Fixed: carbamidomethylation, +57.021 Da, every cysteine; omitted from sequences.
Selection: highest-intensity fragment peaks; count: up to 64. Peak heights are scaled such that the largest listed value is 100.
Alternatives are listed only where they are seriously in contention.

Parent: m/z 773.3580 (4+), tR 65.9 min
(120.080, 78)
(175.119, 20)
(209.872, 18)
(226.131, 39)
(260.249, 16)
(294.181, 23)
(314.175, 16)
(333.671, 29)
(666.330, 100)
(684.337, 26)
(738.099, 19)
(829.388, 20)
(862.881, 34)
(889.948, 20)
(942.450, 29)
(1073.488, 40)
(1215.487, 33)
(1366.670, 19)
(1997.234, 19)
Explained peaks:
ion	m/z
y1 +R	175.119
y6	666.330
y6^2	333.671
y8 +EF	942.450
y9 +M	1073.488
y12 +PPV	1366.670
y16^2	889.948
b10	1215.487
b15^2	862.881
int. PPV	294.181
F immonium	120.080
Proposed sequence: GEFYSENHHNPPPFAPPVMEFPAAHDR
Confidence in the match: probable, 90%
Not ruled out: none
Mods: none
Precursor mass error: +4.9 ppm
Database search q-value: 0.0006
Source protein: Bactericidal permeability-increasing protein (BPI, P17213)
Protein positions: 257-283
Organism: Homo sapiens
Measured neutral mass: 3089.403 Da
Order not fixed by the main ion series: G1-N10, P12-A15, P16-V18, E20-F21, P22-D26

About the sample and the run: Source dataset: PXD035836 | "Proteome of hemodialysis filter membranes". Source species: Homo sapiens. Sample conditions: material: hemodialysis membrane eluate; clinical group: end stage renal disease; treatment: hemodialysis; extract: chaotropic buffer elution; time: day 9; method: Orbitrap Exploris 480 with FAIMS. Proteins were digested with trypsin. Which fragmentation method? HCD.